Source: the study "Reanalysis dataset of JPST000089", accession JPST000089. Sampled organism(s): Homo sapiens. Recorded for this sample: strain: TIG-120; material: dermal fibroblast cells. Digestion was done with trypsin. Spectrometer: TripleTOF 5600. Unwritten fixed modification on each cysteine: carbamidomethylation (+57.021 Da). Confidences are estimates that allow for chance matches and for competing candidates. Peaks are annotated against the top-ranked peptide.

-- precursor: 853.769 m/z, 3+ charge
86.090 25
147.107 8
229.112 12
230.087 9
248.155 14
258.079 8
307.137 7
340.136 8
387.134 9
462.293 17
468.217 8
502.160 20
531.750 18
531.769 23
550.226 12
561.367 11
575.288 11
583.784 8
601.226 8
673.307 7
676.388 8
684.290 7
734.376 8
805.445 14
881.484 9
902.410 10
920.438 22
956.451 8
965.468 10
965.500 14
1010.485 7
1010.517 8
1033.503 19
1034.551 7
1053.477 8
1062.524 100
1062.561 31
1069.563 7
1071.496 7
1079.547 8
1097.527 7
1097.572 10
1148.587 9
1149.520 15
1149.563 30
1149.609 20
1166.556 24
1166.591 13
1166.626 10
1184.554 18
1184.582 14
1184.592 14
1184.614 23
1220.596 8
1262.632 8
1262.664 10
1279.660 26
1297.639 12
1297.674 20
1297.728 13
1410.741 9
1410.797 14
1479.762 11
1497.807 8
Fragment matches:
462.293 y4
561.367 y5
676.388 y6
805.445 y7
965.468 y8
1062.524 y9
531.769 y9++
1149.563 y10
575.288 y10++
1262.632 y11
734.376 b7
1010.485 b9
1097.527 b10
1184.554 b11
1297.639 b12
1410.741 b13
1166.556 b11-H2O
583.784 b11-H2O++
1479.762 b14-H2O
387.134 int. PCE
502.160 int. PCED
ID: LDLTGPHFESSILSPCEDVTLTK
Reliability: 99%
Modifications: only the fixed ones | Molecular formula: C112H179N27O39S | Monoisotopic mass: 2558.2574 Da | Bonds covered: 12 of 22 | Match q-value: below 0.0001 | Residues whose order the peaks leave open: L1-H7, F8-E9, T20-K23